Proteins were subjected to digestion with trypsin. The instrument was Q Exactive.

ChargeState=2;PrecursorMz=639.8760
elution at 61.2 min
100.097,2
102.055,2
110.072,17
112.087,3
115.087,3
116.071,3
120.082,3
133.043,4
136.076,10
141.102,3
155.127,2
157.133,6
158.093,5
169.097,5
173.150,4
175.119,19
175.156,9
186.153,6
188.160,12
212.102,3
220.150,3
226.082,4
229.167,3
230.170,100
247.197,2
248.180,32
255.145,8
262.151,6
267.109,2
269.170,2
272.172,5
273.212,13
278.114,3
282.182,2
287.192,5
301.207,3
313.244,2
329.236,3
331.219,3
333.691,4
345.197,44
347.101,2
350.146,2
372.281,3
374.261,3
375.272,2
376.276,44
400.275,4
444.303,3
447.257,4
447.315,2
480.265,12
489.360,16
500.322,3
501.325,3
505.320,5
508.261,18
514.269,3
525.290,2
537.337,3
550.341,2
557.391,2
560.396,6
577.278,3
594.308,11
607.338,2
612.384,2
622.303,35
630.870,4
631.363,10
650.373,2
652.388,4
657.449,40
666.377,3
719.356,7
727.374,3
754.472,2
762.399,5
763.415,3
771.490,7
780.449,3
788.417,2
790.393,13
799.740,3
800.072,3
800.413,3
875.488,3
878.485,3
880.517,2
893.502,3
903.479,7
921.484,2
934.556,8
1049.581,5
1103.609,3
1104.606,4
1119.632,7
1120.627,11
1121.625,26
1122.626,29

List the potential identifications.
(tmt)-DYNPALK(tmt) (almost certain, 99%)

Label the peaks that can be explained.
imm. Y	136.076
whole tag	230.170
PAL internal	282.182
b1	345.197
y1	376.276
a2	480.265
y2	489.360
b2	508.261
y3	560.396
a3	594.308
b3	622.303
precursor-H2O²⁺	630.870
precursor-NH3²⁺	631.363
y4	657.449
b4	719.356
y5-NH3	754.472
a5	762.399
y5	771.490
b5	790.393
a6	875.488
b6	903.479
y6	934.556

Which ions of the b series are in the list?
b1, b2, b3, b4, b5 and b6.

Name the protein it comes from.
Ig heavy chain variable region (A0A6B9SE85), residues 58 to 64 (other genes whose proteins hold it: 3).